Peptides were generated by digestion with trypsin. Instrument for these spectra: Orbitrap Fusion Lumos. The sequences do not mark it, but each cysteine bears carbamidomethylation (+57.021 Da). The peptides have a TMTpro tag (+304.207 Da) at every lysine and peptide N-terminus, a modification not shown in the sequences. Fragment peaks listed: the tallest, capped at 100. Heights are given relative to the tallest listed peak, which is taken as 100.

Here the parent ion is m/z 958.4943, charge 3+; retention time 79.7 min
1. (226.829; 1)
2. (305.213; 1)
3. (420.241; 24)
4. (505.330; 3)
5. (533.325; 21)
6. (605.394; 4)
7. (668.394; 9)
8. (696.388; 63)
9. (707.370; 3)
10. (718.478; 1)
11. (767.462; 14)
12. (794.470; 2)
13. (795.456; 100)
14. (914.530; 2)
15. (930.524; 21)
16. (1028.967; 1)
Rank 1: MGVDPWHNWEAHYEVLPGK
How sure: 0.60
Assignments:
m/z 305.213: whole tag
m/z 605.394: y(3)
m/z 707.370: b(4)
m/z 718.478: y(4)
m/z 1028.967: b(14)²⁺